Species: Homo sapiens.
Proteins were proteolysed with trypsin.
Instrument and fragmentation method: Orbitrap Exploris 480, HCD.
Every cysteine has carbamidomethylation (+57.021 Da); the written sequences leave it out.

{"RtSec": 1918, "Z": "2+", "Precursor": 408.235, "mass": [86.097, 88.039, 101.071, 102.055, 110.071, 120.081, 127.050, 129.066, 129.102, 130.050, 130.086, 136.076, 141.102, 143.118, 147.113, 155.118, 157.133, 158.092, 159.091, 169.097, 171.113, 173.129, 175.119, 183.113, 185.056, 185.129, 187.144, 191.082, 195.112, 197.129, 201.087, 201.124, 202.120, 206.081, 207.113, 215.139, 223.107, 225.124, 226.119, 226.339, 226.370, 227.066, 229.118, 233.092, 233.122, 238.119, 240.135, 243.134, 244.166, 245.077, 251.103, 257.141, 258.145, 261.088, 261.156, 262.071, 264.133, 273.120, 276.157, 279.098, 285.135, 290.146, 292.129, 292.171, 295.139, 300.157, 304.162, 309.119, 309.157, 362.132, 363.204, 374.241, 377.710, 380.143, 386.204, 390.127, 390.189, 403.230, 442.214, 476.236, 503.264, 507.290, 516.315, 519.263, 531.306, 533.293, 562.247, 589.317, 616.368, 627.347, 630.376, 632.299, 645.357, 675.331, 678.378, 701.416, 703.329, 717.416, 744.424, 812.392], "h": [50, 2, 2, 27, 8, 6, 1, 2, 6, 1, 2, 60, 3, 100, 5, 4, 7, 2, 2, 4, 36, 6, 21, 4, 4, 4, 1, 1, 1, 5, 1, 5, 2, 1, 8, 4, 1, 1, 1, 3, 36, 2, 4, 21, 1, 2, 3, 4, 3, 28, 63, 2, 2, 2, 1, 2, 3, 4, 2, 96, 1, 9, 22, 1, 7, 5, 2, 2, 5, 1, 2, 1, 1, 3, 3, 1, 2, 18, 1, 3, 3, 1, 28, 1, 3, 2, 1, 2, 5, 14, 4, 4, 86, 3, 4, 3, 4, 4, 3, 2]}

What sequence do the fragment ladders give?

At charge 2+, a precursor m/z of 408.235 gives a neutral mass of 814.455 Da.

y series, C-terminal residue first, counted from water plus a proton (19.018):
y1 175.119: +156.101 = R
y2 290.146: +115.027 = D
y3 403.230: +113.084 = L/I
y4 516.315: +113.085 = L/I
y5 645.357: +129.042 = E
y6 744.424: +99.067 = V
MH+ - last y ion: 71.04 = A

b series, N-terminal residue first, counted from a proton (1.007):
b2 171.113: +170.106 = a gap (could be A + V, or G + L/I, in either order)
b3 300.157: +129.044 = E

Result: AVELLDR, 814.455 Da (calculated). Telling L from I takes more than these masses.

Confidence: firm
Peak annotations: {"imm. L/I": 86.097, "imm. D": 88.039, "imm. E": 102.055, "a(2)": 143.118, "y(1)-NH3": 158.092, "b(2)": 171.113, "y(1)": 175.119, "y(2)-NH3": 273.120, "y(2)": 290.146, "b(3)": 300.157, "y(3)-NH3": 386.204, "y(3)": 403.230, "y(4)": 516.315, "y(5)-H2O": 627.347, "y(5)": 645.357, "y(6)": 744.424}